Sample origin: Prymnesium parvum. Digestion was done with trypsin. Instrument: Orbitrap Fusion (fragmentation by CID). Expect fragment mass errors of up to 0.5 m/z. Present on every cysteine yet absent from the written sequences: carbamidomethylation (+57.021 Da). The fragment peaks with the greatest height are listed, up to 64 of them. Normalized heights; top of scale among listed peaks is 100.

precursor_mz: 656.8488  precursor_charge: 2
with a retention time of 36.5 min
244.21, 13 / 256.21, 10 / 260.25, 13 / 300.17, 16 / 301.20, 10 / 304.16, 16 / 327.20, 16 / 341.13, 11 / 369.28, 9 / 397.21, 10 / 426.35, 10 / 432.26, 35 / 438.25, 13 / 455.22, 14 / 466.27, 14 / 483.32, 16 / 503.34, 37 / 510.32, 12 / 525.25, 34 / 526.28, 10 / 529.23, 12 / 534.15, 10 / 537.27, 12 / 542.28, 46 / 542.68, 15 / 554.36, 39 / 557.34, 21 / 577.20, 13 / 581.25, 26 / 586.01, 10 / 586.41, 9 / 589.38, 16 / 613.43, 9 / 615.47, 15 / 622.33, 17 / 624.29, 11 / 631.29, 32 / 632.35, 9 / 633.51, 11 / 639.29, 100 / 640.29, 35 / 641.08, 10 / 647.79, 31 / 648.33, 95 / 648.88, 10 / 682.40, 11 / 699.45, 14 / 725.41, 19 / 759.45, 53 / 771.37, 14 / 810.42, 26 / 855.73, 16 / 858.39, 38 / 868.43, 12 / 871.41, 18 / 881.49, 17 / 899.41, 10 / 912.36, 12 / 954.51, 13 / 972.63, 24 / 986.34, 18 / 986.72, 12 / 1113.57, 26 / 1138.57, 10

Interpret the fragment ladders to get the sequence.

A precursor at m/z 656.8488 with charge 2+ means a neutral mass of 1311.683 Da.

y ions: C-terminus first, starting mass water plus a proton (19.018):
y2 304.16: +285.14 = a gap that could be E + R, or V + W
y3 432.26: +128.10 = K/Q
y4 503.34: +71.08 = A
y5 631.29: +127.95 = K/Q
y6 759.45: +128.16 = K/Q
y7 858.39: +98.94 = V
Remaining mass between the last y ion and MH+: 454.30 = a gap of unknown composition

b ladder, starting at 1.007 for a proton, read from the N-terminus:
b? 256.21: +255.20 = a gap that could be R + V
b? 327.20: +70.99 = A
b? 455.22: +128.02 = K/Q
b? 554.36: +99.14 = V
b? 682.40: +128.04 = K/Q
b? 810.42: +128.02 = K/Q
b? 881.49: +71.07 = A
b? 1138.57: +257.08 = a gap that could be A + W, or C(+57.02) + P, or E + K/Q, or R + T
From: last b ion; to: whole peptide (MH+ - H2O); difference: 156.11 = R

Given the precursor mass, the b ion at 1138.57 and the y ion at 304.16 break bonds that are 129.03 apart: E

Combined: <gap 255.20>A(K/Q)V(K/Q)(K/Q)A(K/Q)ER. These steps give only the mass of each gap.

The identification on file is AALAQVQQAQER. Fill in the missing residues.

255.20 = AAL (calculated 255.158)
Its calculated mass is 1311.690 Da, and the precursor gives 1311.683.

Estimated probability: 99%
Assigned peaks:
b3	256.21
y2	304.16
b4	327.20
y3	432.26
b5-NH3	438.25
b5	455.22
y4	503.34
y9 2+	529.23
b6-NH3	537.27
b6	554.36
y10 2+	586.01
y5	631.29
y5 isotope	632.35
parent-H2O 2+	648.33
b7	682.40
y6	759.45
b8	810.42
y7	858.39
b9	881.49
b11	1138.57